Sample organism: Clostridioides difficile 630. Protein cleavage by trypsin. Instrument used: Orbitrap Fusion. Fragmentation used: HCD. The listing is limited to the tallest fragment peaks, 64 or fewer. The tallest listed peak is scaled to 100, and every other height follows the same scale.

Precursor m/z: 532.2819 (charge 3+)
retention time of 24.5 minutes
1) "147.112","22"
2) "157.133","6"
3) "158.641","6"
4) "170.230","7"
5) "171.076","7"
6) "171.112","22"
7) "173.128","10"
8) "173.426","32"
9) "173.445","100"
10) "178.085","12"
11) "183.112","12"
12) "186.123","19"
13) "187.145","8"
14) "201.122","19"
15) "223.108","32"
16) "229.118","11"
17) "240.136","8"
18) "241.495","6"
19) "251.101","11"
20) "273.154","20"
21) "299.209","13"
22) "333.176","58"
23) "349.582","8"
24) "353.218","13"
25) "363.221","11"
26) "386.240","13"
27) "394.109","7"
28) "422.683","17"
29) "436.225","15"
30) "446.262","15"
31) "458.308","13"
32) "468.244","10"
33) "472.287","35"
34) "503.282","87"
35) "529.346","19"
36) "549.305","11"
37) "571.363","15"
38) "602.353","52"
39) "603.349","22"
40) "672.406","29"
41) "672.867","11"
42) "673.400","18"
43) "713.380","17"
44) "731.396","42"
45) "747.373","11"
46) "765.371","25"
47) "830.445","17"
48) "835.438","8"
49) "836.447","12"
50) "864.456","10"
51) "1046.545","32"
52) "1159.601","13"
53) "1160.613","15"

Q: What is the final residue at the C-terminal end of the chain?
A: K = lysine.

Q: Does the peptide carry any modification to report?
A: No modification to report.

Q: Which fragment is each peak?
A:
ion	m/z
y_1 +K	147.112
y_3 +GE	333.176
y_4 +I	446.262
y_5 +G	503.282
y_6 +V	602.353
y_7 +E	731.396
y_8 +V	830.445
y_10 +SE	1046.545
y_11 +I	1159.601
y_13++ +GK	672.867
b_2 +YS	251.101
b_4 +GK	436.225
b_5 +I	549.305
b_7 +SE	765.371
b_8 +V	864.456
y_7-H2O	713.380
b_7-H2O	747.373
a_2	223.108
a_8	836.447
internal GI	171.112
internal IS-CO	173.128
internal IS-H2O	183.112
internal GK	186.123
internal IS	201.122
internal EV	229.118
internal SGK	273.154
internal GKI	299.209
internal SGKI	386.240
y_11 iso1	1160.613

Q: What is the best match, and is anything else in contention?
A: YSGKISEVEVGIGEK, 0.99

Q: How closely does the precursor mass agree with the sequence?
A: -0.7 ppm, based on a calculated m/z of 532.2823.